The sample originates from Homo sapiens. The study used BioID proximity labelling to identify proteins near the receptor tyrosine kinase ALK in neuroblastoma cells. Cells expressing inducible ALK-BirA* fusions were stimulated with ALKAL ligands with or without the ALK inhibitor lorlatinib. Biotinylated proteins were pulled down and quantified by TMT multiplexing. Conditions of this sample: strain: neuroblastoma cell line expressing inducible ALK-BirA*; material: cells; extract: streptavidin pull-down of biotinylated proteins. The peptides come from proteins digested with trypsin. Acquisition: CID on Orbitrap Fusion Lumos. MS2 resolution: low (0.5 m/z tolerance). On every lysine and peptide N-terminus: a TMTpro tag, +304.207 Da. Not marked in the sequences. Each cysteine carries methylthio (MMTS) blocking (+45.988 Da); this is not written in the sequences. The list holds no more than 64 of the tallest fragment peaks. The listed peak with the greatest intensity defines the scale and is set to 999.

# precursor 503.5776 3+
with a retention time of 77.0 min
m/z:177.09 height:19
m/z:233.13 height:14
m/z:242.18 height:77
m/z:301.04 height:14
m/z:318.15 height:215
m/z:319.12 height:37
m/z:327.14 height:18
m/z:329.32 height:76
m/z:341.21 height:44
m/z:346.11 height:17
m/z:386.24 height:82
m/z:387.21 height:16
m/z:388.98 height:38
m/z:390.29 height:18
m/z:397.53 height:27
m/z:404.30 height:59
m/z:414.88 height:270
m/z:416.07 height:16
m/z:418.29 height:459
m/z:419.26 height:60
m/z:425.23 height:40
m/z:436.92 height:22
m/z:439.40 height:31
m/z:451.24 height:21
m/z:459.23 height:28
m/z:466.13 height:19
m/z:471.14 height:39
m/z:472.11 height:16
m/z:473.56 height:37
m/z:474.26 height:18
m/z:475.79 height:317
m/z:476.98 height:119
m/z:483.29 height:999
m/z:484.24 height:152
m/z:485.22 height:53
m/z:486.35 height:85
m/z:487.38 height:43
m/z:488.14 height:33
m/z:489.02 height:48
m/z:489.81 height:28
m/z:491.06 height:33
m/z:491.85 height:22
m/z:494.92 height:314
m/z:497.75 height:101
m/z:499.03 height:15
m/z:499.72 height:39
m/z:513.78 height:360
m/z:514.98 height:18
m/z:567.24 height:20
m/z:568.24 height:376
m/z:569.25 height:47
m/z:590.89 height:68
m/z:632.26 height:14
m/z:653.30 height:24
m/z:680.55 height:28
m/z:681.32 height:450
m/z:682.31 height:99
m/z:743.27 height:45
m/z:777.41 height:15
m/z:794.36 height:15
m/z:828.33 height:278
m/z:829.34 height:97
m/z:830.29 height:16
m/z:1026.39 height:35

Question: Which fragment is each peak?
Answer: 329.32: y3, 386.24: y4, 483.29: y5, 242.18: y5++, 632.26: y6, 828.33: y8, 414.88: y8++, 471.14: y9++, 568.24: b2, 681.32: b3, 439.40: b5++, 1026.39: b6, 513.78: b6++, 590.89: b8++, 653.30: a3, 497.75: precursor-H2O+++, 387.21: y4 iso1, 484.24: y5 iso1, 569.25: b2 iso1, 682.31: b3 iso1, 829.34: y8 iso1

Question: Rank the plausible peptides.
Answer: NCLLT[Dehydrated]CPGPGR, good

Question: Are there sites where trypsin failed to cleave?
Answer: No.

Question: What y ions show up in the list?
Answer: y3, y4, y5, y6, y8 and y9.